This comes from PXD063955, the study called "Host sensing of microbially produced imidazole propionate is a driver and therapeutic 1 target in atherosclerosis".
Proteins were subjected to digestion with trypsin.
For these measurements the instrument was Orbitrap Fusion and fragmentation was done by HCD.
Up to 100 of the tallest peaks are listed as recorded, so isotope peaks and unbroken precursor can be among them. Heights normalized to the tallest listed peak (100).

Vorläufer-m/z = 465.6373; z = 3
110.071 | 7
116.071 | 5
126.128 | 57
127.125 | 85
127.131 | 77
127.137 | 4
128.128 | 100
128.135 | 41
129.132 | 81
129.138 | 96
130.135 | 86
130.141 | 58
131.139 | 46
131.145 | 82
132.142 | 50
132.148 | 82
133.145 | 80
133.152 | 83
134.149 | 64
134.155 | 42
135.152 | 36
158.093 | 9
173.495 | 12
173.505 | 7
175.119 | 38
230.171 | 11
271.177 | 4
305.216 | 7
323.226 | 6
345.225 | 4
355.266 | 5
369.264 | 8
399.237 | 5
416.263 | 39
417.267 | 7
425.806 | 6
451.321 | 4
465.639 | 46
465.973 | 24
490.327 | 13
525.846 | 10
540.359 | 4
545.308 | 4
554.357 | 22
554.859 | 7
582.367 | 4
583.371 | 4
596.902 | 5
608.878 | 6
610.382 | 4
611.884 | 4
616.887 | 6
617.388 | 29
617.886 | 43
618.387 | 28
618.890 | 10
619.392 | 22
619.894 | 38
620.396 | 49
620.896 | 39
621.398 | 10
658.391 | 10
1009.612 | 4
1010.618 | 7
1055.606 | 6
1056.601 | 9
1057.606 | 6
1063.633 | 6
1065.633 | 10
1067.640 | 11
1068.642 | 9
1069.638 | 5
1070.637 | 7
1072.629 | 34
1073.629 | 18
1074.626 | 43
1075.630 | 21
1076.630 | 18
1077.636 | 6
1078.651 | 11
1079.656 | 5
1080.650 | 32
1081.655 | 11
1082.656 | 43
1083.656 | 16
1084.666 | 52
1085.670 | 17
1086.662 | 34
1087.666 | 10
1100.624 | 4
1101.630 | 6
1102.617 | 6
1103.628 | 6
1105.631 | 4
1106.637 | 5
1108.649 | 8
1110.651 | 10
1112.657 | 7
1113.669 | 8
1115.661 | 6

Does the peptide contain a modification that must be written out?
Yes, as follows: a TMTpro tag on the N-terminus and a TMTpro tag on K1.

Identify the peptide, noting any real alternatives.
1. [TMTpro]-K[TMTpro]LEAGIR, confident, 99%

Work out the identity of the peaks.
126.128 → reporter ion
127.125 → reporter ion
127.131 → reporter ion
127.137 → reporter ion
128.128 → reporter ion
128.135 → reporter ion
129.132 → reporter ion
129.138 → reporter ion
130.135 → reporter ion
130.141 → reporter ion
131.139 → reporter ion
131.145 → reporter ion
132.142 → reporter ion
132.148 → reporter ion
133.145 → reporter ion
133.152 → reporter ion
134.149 → reporter ion
134.155 → reporter ion
135.152 → reporter ion
158.093 → y_1-NH3
175.119 → y_1
271.177 → y_2-NH3
305.216 → tag ion
345.225 → y_3
369.264 → b_1^2
399.237 → y_4-NH3
416.263 → y_4
417.267 → y_4 M+1
425.806 → b_2^2
465.639 → parent^3
465.973 → parent^3 M+1
490.327 → b_3^2
525.846 → b_4^2
545.308 → y_5
554.357 → b_5^2
554.859 → b_5^2 M+1
658.391 → y_6

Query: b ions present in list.
b1, b2, b3, b4 and b5.

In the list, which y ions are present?
y1, y3, y4, y5 and y6.

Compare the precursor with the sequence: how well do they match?
Calculated m/z: 465.6374; error: -0.1 ppm.